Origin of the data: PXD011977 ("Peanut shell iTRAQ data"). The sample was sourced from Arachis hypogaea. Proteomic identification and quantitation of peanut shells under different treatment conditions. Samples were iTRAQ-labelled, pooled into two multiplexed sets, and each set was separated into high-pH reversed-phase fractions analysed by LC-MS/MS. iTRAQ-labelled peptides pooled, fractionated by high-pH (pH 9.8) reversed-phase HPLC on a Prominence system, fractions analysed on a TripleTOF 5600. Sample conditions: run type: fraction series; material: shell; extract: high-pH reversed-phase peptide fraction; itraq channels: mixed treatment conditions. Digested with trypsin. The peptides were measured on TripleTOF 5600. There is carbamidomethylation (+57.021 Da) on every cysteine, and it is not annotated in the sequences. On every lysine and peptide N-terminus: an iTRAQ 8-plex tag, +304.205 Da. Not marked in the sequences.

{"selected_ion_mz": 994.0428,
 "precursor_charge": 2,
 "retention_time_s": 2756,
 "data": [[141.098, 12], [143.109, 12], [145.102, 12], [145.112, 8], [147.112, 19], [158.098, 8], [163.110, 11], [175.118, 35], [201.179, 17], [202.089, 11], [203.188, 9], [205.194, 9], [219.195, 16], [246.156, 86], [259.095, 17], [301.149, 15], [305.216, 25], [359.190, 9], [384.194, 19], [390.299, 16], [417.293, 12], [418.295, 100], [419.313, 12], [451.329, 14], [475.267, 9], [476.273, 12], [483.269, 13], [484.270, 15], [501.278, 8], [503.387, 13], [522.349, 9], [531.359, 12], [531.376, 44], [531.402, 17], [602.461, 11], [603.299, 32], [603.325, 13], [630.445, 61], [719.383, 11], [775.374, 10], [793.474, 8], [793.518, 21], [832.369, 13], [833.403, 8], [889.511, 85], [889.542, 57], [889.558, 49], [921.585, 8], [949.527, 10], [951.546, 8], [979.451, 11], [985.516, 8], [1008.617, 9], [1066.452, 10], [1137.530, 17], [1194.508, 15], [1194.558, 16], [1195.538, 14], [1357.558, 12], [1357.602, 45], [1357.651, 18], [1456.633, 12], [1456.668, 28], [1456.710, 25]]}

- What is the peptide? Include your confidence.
  ILVYGASFGGDLEDAR - confident

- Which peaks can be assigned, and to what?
  175.118 → y1
246.156 → y2
390.299 → a1
418.295 → b1
503.387 → a2
531.376 → b2
602.461 → a3
603.299 → y5
630.445 → b3
793.518 → b4
832.369 → y8
921.585 → b6
979.451 → y9
985.516 → precursor-NH3^2+
1008.617 → b7
1137.530 → y11
1194.558 → y12
1357.602 → y13
1456.668 → y14

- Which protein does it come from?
  Glutathione reductase (Ahy_A05g021745, A0A445CYF4), residues 81 to 96 (other genes whose proteins hold it: 1).

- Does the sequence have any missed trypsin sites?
  There are none.

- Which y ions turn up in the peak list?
  y1, y2, y5, y8, y9, y11, y12, y13 and y14.